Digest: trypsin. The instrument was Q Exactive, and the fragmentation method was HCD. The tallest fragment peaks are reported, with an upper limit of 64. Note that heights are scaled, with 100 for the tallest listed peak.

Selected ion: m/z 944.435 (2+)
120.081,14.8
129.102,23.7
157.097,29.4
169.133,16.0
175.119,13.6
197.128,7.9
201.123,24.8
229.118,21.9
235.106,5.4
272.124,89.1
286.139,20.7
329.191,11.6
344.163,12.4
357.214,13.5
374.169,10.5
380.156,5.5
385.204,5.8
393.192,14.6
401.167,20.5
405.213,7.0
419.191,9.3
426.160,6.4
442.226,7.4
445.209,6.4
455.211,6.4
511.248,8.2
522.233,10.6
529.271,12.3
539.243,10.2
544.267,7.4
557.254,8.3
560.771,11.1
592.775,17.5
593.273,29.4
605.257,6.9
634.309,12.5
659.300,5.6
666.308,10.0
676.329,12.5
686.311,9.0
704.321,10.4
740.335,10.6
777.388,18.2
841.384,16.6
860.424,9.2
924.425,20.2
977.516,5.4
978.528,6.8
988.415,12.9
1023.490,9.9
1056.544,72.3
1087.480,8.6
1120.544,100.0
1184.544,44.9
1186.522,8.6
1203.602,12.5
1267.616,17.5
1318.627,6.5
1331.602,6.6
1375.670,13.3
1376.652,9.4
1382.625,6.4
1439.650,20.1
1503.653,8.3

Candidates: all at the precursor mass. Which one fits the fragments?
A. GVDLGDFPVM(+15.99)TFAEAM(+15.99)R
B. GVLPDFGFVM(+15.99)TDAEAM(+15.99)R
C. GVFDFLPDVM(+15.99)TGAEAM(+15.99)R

Option: A; peptide: GVDLGDFPVM(+15.99)TFAEAM(+15.99)R.

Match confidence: 99%
Identified fragments: 120.081 imm(F) | 129.102 a2 | 157.097 b2 | 175.119 y1 | 272.124 b3 | 286.139 int DLG | 329.191 y3-CH4SO | 344.163 int PVM(+15.99) | 357.214 a4 | 385.204 b4 | 393.192 y3 | 401.167 int DLGD | 419.191 int FAEA | 442.226 b5 | 445.209 int PVM(+15.99)T | 522.233 y4 | 529.271 y5-CH4SO | 539.243 b6-H2O | 557.254 b6 | 560.771 y10-CH4SO 2+ | 592.775 y10 2+ | 593.273 y5 | 634.309 y11-CH4SO 2+ | 666.308 y11 2+ | 676.329 a7 | 686.311 b7-H2O | 704.321 b7 | 740.335 y6 | 777.388 y7-CH4SO | 841.384 y7 | 924.425 y8-CH4SO | 988.415 y8 | 1023.490 y9-CH4SO | 1087.480 y9 | 1120.544 y10-CH4SO | 1184.544 y10 | 1267.616 y11-CH4SO | 1331.602 y11 | 1439.650 y13-CH4SO | 1503.653 y13